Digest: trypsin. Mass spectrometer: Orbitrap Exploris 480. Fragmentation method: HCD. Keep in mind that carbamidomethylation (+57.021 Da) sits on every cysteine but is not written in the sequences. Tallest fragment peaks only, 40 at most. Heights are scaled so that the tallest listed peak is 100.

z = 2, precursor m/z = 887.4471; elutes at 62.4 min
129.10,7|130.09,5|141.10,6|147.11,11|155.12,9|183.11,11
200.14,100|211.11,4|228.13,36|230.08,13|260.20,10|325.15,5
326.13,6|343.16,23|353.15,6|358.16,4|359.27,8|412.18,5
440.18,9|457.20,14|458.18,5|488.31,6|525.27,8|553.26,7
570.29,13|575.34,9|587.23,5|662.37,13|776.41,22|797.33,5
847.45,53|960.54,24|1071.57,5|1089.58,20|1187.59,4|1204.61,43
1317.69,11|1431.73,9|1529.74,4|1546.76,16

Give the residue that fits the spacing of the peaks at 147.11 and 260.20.
The gap amounts to 113.09; the matching residue is leucine or isoleucine (L/I) at residue mass 113.08.

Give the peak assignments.
129.10 [y1-18]; 130.09 [y1-17]; 147.11 [y1]; 200.14 [a2]; 211.11 [b2-17]; 228.13 [b2]; 230.08 [int(DN)]; 260.20 [y2]; 325.15 [b3-18]; 326.13 [b3-17]; 343.16 [b3]; 358.16 [int(LDE)]; 359.27 [y3]; 440.18 [b4-17]; 457.20 [b4]; 488.31 [y4]; 553.26 [b5-17]; 570.29 [b5]; 575.34 [y5]; 662.37 [y6]; 776.41 [y7]; 797.33 [b7-17]; 847.45 [y8]; 960.54 [y9]; 1071.57 [y10-18]; 1089.58 [y10]; 1187.59 [y11-17]; 1204.61 [y11]; 1317.69 [y12]; 1431.73 [y13]; 1529.74 [y14-17]; 1546.76 [y14]

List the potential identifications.
NIDNLDEIANSSEVLK - firm

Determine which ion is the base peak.
At m/z 200.14: a2, corresponding to the first 2 residues (NI), charge 1+, minus CO.